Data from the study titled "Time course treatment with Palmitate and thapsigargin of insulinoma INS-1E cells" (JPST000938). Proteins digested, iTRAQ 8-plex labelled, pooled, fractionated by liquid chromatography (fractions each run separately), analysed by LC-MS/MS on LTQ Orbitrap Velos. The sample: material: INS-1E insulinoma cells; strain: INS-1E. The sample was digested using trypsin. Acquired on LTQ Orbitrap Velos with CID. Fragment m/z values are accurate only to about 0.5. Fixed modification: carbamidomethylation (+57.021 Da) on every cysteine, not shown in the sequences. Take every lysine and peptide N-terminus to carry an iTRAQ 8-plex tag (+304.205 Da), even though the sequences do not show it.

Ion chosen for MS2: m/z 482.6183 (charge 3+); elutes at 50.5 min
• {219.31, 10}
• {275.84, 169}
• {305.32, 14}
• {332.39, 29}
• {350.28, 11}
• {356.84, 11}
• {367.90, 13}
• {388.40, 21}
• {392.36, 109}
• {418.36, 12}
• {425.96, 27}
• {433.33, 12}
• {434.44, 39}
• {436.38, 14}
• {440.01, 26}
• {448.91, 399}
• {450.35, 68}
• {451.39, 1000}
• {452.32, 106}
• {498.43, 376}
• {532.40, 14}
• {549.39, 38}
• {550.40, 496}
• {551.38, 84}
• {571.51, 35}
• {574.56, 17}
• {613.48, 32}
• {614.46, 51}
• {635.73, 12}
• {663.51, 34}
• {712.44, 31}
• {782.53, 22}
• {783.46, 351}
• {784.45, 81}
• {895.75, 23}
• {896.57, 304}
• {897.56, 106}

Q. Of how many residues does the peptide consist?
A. Peptide length = 7 residues.

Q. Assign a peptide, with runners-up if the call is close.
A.
  EYDALVK (99%)

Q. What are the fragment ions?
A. y1 at 451.39; y2 at 550.40; y2 2+ at 275.84; y3 at 663.51; y3 2+ at 332.39; b3 at 712.44; b4 at 783.46; b4 2+ at 392.36; b5 at 896.57; b5 2+ at 448.91; b6 2+ at 498.43; b5-H2O 2+ at 440.01; y1 M+1 at 452.32; y2 M+1 at 551.38; b4 M+1 at 784.45; b5 M+1 at 897.56

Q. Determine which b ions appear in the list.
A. b3, b4, b5 and b6.

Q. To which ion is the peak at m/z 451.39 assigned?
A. What appears at m/z 451.39 is y1, namely the last residue (K), charge 1+.

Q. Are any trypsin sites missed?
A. No, none.

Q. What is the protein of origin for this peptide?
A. Unconventional myosin-VI (Myo6, A0A8I6ACM8, Rattus norvegicus), residues 898 to 904; it is shared, with other genes numbering 1.